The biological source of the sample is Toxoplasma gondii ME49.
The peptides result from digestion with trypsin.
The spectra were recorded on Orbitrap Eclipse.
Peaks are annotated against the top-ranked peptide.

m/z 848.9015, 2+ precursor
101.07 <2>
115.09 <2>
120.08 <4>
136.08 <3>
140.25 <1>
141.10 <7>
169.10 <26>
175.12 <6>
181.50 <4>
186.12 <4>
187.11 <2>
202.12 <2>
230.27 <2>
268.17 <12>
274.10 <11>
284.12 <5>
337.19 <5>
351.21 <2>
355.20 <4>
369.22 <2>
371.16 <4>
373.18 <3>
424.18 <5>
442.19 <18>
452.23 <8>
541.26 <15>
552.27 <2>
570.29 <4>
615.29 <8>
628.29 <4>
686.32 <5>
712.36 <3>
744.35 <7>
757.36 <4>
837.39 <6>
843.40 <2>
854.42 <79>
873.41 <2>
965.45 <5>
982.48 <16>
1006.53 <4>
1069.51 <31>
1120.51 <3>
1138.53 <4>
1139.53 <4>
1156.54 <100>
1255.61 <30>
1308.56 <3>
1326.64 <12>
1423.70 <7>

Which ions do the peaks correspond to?
175.12 = y1, 452.23 = y4, 615.29 = y5, 686.32 = y6, 757.36 = y7, 854.42 = y8, 982.48 = y9, 1069.51 = y10, 1156.54 = y11, 1255.61 = y12, 1326.64 = y13, 1423.70 = y14, 712.36 = y14(2+), 274.10 = b3, 371.16 = b4, 442.19 = b5, 541.26 = b6, 628.29 = b7, 837.39 = y8-17, 965.45 = y9-17, 1138.53 = y11-18, 424.18 = b5-18, 141.10 = int PA-28, 169.10 = int PA, 187.11 = int VS, 268.17 = int PAV, 284.12 = int DPA, 355.20 = int PAVS, 101.07 = Q immonium, 136.08 = Y immonium, 1139.53 = y11-18+i

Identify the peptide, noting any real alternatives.
TGDPAVSSQPAAYGGYR (99%)

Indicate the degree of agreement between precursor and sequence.
Taking 848.8999 as the calculated m/z, the error equals +1.9 ppm.

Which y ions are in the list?
y1, y4, y5, y6, y7, y8, y9, y10, y11, y12, y13 and y14.

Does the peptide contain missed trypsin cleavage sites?
None present.